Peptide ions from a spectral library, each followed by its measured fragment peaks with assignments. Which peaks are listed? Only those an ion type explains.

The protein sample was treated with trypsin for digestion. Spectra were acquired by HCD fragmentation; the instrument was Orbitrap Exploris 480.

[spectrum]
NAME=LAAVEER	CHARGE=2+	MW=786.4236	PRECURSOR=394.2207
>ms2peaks
112.09;2 imm(R-NH3)
115.09;3 int AA-CO
143.08;3 int AA
143.12;7 int AV-CO
157.13;44 a2
158.09;3 y1-NH3
171.11;3 int AV
175.12;14 y1
185.13;33 b2
256.17;9 b3
266.64;2 y4^2
287.14;2 y2-NH3
304.16;16 y2
415.19;1 y3-H2O
416.18;1 y3-NH3
433.21;18 y3
532.27;22 y4
585.30;1 y5-H2O
586.29;1 y5-NH3
603.31;100 y5
674.35;65 y6
Estimated confidence: 0.99

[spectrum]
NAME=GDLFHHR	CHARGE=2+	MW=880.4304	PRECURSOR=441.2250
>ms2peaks
110.07;30 imm(H)
112.09;5 imm(R-NH3)
120.08;24 imm(F)
145.06;5 a2
158.09;2 y1-NH3
173.06;9 b2
175.12;50 y1
201.12;4 int DL-CO
229.12;2 int DL
257.14;2 int FH-CO
258.15;5 a3
275.13;3 int HH
285.14;4 int FH
286.14;24 b3
294.17;3 y2-H2O
295.15;7 y2-NH3
298.66;33 y4^2
312.18;62 y2
355.20;41 y5^2
398.22;4 int LFH
405.21;2 a4
412.71;14 y6^2
422.20;2 int FHH
432.22;16 precursor-H2O^2
433.21;3 b4
449.24;100 y3
542.27;11 a5
570.27;12 b5
579.28;6 y4-NH3
596.31;87 y4
692.37;2 y5-NH3
709.39;19 y5
Estimated confidence: 0.99

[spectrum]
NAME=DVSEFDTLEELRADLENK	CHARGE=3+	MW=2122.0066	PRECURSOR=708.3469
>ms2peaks
102.06;3 imm(E)
120.08;9 imm(F)
129.10;8 y1-H2O
147.11;4 y1
187.11;100 a2
189.09;8 int SE-CO
215.10;30 b2
217.08;16 int SE
261.16;15 y2
284.12;6 b3-H2O
302.14;6 b3
364.15;7 int SEF
390.20;4 y3
413.17;5 b4-H2O
479.18;4 int SEFD
503.28;7 y4
544.29;4 y9^2
608.81;6 y10^2
665.35;6 y11^2
715.88;20 y12^2
764.89;3 y13-NH3^2
773.39;23 y13^2
837.91;4 y14-H2O^2
838.42;7 y14-NH3^2
845.45;4 y7
846.93;50 y14^2
902.45;4 y15-H2O^2
911.45;16 y15^2
945.96;5 y16-H2O^2
954.96;94 y16^2
958.54;4 y8
1087.58;4 y9
1199.60;4 y10-NH3
1216.63;8 y10
1329.71;3 y11
Estimated confidence: 0.99

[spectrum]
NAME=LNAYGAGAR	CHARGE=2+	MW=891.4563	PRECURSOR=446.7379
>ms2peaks
136.08;12 imm(Y)
158.09;8 y1-NH3
175.12;8 y1
186.09;7 int NA
200.14;8 a2
207.11;3 int AY-CO
211.11;17 b2-NH3
228.14;53 b2
235.11;1 int AY
281.16;2 b3-H2O
282.15;5 b3-NH3
286.15;4 y3-NH3
292.13;2 int AYG
297.66;2 y6^2
299.17;20 b3
303.18;7 y3
349.15;3 int NAY
357.19;2 y4-NH3
374.22;7 y4
414.21;5 y5-NH3
431.24;100 y5
577.28;3 y6-NH3
594.30;68 y6
648.32;3 y7-NH3
665.34;96 y7
762.36;7 y8-NH3
779.38;38 y8
Estimated confidence: 0.99

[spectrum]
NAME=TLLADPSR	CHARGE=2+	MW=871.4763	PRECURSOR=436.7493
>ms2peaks
157.13;4 int LA-CO
175.12;16 y1
185.13;3 int LA
187.15;100 a2
197.13;2 b2-H2O
213.09;2 int DP
215.14;39 b2
300.16;2 int LAD
328.23;5 b3
329.68;2 y6^2
342.18;4 y3-NH3
359.21;69 y3
427.74;1 precursor-H2O^2
474.23;11 y4
545.27;36 y5
640.35;2 y6-H2O
658.36;85 y6
771.44;4 y7
Estimated confidence: 0.99